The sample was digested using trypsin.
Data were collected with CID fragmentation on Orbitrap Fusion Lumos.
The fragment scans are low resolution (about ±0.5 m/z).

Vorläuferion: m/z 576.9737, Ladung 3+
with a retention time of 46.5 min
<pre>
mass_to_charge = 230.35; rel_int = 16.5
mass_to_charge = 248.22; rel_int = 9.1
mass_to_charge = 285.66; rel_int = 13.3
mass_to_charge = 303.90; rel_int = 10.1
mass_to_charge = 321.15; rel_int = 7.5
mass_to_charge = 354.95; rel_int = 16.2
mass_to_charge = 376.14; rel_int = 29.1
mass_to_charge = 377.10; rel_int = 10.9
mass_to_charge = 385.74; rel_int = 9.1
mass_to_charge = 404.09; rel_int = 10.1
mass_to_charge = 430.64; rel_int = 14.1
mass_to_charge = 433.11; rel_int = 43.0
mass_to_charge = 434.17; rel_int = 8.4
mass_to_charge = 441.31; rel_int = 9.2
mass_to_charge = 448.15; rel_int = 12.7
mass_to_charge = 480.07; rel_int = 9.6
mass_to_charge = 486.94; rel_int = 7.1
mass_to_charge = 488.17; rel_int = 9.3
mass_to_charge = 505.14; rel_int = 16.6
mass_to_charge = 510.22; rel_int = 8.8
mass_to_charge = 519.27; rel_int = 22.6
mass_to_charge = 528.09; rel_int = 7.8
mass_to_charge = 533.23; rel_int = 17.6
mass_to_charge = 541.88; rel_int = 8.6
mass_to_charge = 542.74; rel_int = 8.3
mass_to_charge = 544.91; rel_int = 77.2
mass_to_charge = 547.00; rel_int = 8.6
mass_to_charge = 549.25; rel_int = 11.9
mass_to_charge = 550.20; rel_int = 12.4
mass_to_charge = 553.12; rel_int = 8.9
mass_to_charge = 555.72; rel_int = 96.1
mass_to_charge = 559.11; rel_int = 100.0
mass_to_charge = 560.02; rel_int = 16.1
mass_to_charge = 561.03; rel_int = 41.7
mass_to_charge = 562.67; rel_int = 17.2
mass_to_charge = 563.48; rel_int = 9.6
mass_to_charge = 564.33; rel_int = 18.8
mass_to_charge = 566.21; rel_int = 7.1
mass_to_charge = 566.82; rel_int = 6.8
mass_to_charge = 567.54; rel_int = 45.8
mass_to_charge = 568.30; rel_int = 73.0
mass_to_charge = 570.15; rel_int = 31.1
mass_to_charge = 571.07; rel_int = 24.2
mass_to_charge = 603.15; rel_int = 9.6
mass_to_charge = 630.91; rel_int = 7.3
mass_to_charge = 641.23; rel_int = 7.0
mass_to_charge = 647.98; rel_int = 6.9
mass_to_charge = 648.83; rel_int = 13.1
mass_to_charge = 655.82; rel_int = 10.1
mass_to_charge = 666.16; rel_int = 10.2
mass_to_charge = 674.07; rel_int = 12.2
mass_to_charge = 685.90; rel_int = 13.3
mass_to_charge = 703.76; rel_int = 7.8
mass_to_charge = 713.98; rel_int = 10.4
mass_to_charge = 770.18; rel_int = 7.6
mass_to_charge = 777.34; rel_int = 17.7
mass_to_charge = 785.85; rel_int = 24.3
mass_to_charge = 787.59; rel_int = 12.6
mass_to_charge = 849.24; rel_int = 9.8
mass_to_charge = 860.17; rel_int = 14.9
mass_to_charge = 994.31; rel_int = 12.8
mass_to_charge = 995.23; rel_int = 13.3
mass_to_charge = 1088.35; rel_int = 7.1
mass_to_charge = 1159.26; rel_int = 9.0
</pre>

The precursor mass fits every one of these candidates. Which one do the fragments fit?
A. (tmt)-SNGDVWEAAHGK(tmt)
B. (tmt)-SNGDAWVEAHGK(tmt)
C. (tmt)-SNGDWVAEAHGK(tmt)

The answer is B. Count the b and y ions that match: 12 for A, 17 for B and 14 for C.

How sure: confident
Assigned peaks:
- 285.66: y3²⁺
- 321.15: y4²⁺
- 376.14: y1
- 385.74: y5²⁺
- 430.64: b6²⁺
- 433.11: y2
- 434.17: y2 M+1
- 480.07: b7²⁺
- 488.17: b3
- 528.09: y7²⁺
- 544.91: b8²⁺
- 553.12: y3-NH3
- 570.15: y3
- 603.15: b4
- 641.23: y4
- 648.83: b10²⁺
- 674.07: b5
- 770.18: y5
- 860.17: b6
- 1088.35: b8
- 1159.26: b9